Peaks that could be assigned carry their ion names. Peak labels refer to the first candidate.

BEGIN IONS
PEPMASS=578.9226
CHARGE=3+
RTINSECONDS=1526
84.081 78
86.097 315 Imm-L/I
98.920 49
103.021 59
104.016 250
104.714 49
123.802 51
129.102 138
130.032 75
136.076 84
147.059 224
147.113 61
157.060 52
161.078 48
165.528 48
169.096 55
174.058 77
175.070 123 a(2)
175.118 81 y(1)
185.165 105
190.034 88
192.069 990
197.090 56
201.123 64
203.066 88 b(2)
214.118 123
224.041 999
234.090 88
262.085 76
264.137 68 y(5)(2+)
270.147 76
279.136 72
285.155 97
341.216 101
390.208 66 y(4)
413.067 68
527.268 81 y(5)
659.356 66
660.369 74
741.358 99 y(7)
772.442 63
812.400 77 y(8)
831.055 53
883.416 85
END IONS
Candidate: DSC[+71.0371]SC[+71.0371]LTAADVHSAGR, 90%
Modifications: propionamide on C3 and propionamide on C5
Monoisotopic mass: 1733.7461 Da
Error: -0.1 ppm
Share of listed intensity explained: 17%
Bond coverage: 6 of 15
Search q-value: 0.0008
Protein match: Tyrosine-protein kinase receptor UFO (Axl, Q00993)
Position in protein: 844-859
Taxon: Mus musculus
Measured neutral mass: 1733.746 Da
Order taken from the database: D1-S2, C3-A8, D10-V11, S13-G15

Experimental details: Species: Mus musculus. Sample conditions: strain: NIH-3T3; material: fibroblast cells; treatment: retroviral transduction of ARHGAP36-LAP; time: 24 hours after transduction; medium: DMEM with 10% calf serum; extract: LAP tandem affinity purification (anti-GFP and S-protein beads), on-bead digest. Protein digestion was performed with trypsin.